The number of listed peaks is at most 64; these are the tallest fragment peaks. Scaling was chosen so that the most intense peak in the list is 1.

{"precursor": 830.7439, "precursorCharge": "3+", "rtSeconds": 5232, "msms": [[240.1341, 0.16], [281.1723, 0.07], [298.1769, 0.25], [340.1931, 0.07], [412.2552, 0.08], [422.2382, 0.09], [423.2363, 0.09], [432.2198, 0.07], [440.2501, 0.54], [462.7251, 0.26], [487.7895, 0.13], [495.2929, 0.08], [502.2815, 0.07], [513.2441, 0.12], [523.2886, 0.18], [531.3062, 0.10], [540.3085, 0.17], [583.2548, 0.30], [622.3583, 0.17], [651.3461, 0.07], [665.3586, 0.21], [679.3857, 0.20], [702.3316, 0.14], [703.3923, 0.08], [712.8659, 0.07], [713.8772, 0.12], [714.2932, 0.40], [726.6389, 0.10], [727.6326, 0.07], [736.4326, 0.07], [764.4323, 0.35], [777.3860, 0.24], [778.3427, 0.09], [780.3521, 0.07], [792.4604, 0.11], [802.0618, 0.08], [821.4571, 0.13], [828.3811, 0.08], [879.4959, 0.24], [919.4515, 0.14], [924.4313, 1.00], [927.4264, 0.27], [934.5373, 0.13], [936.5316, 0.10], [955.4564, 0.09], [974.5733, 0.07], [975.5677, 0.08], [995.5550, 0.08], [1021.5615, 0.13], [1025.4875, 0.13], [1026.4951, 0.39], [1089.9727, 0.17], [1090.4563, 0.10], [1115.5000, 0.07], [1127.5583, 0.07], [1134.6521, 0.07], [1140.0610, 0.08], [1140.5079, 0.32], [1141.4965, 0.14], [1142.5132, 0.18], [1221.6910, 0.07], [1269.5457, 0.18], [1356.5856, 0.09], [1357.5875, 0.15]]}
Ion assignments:
583.2548	y4
714.2932	y5
924.4313	y7
462.7251	y7++
1025.4875	y8
513.2441	y8++
1140.5079	y9
1269.5457	y10
1356.5856	y11
240.1341	b3
440.2501	b5
665.3586	b7
764.4323	b8
821.4571	b9
934.5373	b10
1021.5615	b11
1134.6521	b12
1221.6910	b13
422.2382	b5-H2O
412.2552	a5
736.4326	a8
298.1769	int PLS
495.2929	int PQVGL
523.2886	int PLSPQ
622.3583	int PLSPQV
Plausible peptides:
#1 AAPLSPQVGLSLSEDTPLMC[+57.0215]EFK	high, 99%
Chemical formula: C109H176N26O36S2
Calculated monoisotopic mass: 2489.2182 Da
Precursor error: -3.3 ppm
Matched intensity: 54%
Bond coverage: 14 of 22
Order not shown by the fragments: A1-P3, L4-S5, P6-Q7, P17-L18, C20-K23

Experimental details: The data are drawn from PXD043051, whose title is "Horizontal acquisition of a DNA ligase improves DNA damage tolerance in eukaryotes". Organism of origin: Adineta vaga. The sample: material: whole animal soluble protein extract. Protease used: trypsin. For these measurements the instrument was timsTOF Pro.